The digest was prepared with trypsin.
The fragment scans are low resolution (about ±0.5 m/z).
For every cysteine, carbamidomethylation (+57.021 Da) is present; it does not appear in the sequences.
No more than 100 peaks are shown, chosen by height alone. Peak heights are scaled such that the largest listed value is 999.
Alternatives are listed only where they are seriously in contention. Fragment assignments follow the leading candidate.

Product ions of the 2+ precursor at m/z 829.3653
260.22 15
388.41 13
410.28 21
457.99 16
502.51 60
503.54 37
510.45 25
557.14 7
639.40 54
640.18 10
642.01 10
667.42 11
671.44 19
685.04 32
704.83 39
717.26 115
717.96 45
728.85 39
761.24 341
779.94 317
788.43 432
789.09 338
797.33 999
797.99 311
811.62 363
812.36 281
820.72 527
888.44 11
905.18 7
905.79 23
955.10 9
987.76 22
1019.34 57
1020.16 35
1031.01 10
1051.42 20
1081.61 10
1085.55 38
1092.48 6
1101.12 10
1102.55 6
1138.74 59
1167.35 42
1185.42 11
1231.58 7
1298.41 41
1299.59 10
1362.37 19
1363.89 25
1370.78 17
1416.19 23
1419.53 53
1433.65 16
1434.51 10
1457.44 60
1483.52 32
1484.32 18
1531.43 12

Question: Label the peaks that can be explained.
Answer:
ion	m/z
y4	502.51
y5	639.40
y8	987.76
y12++	717.26
y13++	761.24
b4	410.28
b9	1019.34
b9++	510.45
b13	1483.52
p-H2O++	820.72
b9 isotope	1020.16
b13 isotope	1484.32

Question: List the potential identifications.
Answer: HSANM[+15.9949]NFSNHNNVR 99%

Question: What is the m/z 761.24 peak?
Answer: The ion observed at m/z 761.24 is y13++. It represents the last 13 residues (SANMNFSNHNNVR), charge 2+.